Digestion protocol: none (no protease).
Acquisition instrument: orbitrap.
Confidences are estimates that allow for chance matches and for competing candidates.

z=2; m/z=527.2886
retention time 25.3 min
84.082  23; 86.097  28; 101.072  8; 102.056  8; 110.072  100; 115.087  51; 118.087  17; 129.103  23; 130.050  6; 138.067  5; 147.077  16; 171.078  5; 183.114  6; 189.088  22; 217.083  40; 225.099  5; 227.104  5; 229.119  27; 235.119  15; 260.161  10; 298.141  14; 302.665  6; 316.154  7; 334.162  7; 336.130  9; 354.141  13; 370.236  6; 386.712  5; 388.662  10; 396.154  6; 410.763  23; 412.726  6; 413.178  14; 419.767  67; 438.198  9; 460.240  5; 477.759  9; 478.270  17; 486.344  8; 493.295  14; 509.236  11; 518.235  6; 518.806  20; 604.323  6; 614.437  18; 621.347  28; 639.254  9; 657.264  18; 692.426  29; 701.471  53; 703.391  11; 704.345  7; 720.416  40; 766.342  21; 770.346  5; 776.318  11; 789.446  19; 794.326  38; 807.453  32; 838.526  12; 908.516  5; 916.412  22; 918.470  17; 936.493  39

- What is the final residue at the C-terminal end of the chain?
  It is valine (V).

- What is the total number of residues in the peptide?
  Residues: 9.

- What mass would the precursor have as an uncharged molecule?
  From (m/z − 1.00728) × 2 we get 1052.563 Da.

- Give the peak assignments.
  [(84.082, "imm. K-NH3"), (86.097, "imm. L/I"), (101.072, "imm. Q"), (102.056, "imm. E"), (110.072, "imm. H"), (118.087, "y(1)"), (229.119, "y(2)-H2O"), (302.665, "b(5)-NH3²⁺"), (316.154, "y(3)-H2O"), (334.162, "y(3)"), (460.240, "b(8)-NH3²⁺"), (493.295, "b(4)"), (604.323, "b(5)-NH3"), (621.347, "b(5)"), (692.426, "a(6)"), (703.391, "b(6)-NH3"), (720.416, "b(6)"), (789.446, "b(7)-H2O"), (807.453, "b(7)"), (918.470, "b(8)-H2O"), (936.493, "b(8)")]

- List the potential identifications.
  {"KLNHQVSEV": 0.99}
Likely interfering peptide: SEHSKVRLV, charge 2, m/z 527.81; its peaks: b(2) 217.083, b(3) 354.141, y(4) 486.344, y(5) 614.437, y(6) 701.471, y(7) 838.526